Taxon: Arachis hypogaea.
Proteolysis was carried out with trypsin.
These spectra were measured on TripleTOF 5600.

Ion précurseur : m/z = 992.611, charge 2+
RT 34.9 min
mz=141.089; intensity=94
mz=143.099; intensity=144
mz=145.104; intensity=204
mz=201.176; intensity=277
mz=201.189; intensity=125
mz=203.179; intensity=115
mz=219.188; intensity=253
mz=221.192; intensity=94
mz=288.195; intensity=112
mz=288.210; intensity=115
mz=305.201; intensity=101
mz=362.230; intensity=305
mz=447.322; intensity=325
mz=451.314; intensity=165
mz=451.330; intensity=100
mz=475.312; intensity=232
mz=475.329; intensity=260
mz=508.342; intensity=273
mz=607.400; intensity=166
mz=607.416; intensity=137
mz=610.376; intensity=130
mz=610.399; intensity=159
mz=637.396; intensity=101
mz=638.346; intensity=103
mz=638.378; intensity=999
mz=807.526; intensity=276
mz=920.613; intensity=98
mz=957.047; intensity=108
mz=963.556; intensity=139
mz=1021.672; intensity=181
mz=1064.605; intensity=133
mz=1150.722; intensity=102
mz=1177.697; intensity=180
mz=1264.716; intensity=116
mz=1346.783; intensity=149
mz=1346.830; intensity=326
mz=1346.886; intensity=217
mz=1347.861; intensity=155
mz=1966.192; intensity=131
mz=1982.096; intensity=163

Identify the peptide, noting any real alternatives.
[iTRAQ8plex]-GLYPVETISIVGK[iTRAQ8plex]
Match confidence: firm

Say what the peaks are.
638.378 (b3), 1346.830 (y10), 447.322 (a2), 362.230 (b1), 807.526 (y5), 508.342 (y2), 475.312 (b2), 1021.672 (y7), 1177.697 (b8), 607.400 (y3), 451.314 (y1), 963.556 (b6), 1064.605 (b7), 610.376 (a3), 1264.716 (b9), 920.613 (y6)

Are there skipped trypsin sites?
Zero.

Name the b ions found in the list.
b1, b2, b3, b6, b7, b8 and b9.

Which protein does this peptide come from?
Pyruvate kinase (Ahy_B09g098675, A0A444XSJ2), residues 366 to 378 (not unique: other genes encoding it, 2).

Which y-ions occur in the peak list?
y1, y2, y3, y5, y6, y7 and y10.